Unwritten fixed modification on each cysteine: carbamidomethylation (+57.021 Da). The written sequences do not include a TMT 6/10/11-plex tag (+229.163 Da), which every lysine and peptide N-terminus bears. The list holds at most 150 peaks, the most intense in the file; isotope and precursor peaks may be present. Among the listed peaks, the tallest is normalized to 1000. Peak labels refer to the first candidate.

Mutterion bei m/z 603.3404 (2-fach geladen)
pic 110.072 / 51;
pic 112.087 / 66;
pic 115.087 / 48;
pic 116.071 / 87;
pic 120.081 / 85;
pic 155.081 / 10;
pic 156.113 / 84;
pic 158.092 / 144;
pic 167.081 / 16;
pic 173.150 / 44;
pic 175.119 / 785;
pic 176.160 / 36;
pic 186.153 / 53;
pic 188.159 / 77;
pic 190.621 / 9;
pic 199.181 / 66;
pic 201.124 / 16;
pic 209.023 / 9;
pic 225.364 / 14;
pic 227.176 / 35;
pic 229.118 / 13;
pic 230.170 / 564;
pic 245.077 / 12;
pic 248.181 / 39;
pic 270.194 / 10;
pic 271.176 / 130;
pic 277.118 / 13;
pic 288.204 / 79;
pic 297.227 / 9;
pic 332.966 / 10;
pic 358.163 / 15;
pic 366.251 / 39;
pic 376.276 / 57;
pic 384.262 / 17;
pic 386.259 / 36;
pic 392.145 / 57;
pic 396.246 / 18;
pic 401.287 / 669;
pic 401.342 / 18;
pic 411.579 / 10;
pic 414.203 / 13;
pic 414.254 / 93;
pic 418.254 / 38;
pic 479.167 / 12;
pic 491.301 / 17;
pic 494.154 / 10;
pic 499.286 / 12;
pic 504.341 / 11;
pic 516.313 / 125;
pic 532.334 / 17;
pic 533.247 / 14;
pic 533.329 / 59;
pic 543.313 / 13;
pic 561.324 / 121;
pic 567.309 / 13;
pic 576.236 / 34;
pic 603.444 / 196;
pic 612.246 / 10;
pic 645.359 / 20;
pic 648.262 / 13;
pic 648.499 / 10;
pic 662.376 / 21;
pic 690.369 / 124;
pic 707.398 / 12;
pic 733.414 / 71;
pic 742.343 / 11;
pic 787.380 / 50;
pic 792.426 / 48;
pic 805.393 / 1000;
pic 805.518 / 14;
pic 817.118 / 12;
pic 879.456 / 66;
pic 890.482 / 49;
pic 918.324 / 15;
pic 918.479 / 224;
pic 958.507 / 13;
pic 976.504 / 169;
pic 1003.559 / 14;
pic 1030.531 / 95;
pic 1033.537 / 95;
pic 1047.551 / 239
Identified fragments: y_1 +R 175.12; y_2 +L 288.20; y_3 +L 401.29; y_4 +D 516.31; y_5 +E 645.36; y_6 +F 792.43; y_7 +S 879.46; b_2 +PS 414.25; b_3 +F 561.32; b_4 +E 690.37; b_5 +D 805.39; b_6 +L 918.48; y_1-NH3 158.09; y_2-H2O 270.19; y_2-NH3 271.18; y_3-NH3 384.26; y_4-NH3 499.29; b_2-H2O 396.25; b_3-H2O 543.31; b_5-H2O 787.38; a_2 386.26; a_3 533.33; a_4 662.38; a_6 890.48; internal LL-CO 199.18; internal DL-CO 201.12; internal LL 227.18; internal DL 229.12; internal ED 245.08; internal FE 277.12; internal EDL 358.16; internal FED 392.15; R-NH3 immonium 112.09; F immonium 120.08; cleaved tag 230.17
Possible sequences:
#1 PSFEDLLR (confidence 0.99)
Modifications: only the fixed ones; Elemental formula: C52[13C]4H89N12[15N]O16; Calculated monoisotopic mass: 1204.6655 Da; Mass error: +0.6 ppm; Cleavages seen: 7 of 7; From protein: Tyrosine-protein kinase Tec (TEC, P42680); Position in protein: 610-617

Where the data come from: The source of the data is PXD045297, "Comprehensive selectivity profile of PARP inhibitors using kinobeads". Species: Homo sapiens. Experimental condition: material: lysate mix of HEK293, K-562, HepG2 cells and placenta; method: kinobeads pull-down, TMT labelled. Protease: trypsin.